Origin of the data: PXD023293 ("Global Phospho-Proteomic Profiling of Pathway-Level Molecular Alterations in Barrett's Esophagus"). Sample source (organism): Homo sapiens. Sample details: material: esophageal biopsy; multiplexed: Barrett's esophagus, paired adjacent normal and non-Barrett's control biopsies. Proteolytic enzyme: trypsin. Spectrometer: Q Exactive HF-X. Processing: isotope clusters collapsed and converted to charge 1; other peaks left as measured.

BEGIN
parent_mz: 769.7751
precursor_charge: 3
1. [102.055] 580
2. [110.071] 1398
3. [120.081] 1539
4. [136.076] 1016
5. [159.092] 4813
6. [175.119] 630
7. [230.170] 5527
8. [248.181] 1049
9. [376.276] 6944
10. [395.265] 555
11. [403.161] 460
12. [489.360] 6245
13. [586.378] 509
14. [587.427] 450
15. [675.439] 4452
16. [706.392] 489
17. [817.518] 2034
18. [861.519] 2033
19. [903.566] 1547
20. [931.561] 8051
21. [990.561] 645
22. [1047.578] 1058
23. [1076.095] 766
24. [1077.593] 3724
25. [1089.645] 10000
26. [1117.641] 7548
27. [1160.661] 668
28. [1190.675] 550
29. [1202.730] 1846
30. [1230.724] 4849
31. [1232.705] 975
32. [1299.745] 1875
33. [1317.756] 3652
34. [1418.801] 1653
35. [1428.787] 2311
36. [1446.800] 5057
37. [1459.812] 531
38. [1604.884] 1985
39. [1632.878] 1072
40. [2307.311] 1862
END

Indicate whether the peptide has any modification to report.
Yes. Reportable: a TMT 6/10/11-plex tag on the N-terminus, a TMT 6/10/11-plex tag on K1 and a TMT 6/10/11-plex tag on K12.

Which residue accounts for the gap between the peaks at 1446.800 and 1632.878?
The distance between the peaks is 186.078, which fits the residue mass of tryptophan (W), 186.079.

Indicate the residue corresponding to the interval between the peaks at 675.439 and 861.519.
That is a gap of 186.080, so it matches tryptophan (W) (residue mass 186.079).

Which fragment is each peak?
376.276 [y1] | 489.360 [y2] | 675.439 [y3] | 861.519 [y4] | 990.561 [y5] | 1077.593 [y6] | 1190.675 [y7] | 587.427 [b1] | 817.518 [b3] | 931.561 [b4] | 1117.641 [b5] | 1230.724 [b6] | 1317.756 [b7] | 1446.800 [b8] | 1632.878 [b9] | 1299.745 [b7-H2O] | 1428.787 [b8-H2O] | 903.566 [a4] | 1089.645 [a5] | 1202.730 [a6] | 1418.801 [a8] | 1604.884 [a9] | 2307.311 [prec] | 403.161 [int SEW] | 102.055 [imm(E)] | 159.092 [imm(W)] | 230.170 [whole tag]

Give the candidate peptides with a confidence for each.
[+229.1629]-K[+229.1629]TENWLSEWWLK[+229.1629]
How sure: near certain

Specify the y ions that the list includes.
y1, y2, y3, y4, y5, y6 and y7.

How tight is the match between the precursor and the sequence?
Since the calculated m/z is 769.7750, the error works out to +0.1 ppm.

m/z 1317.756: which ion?
The ion b7 accounts for m/z 1317.756: the first 7 residues (KTENWLS), charge 1+.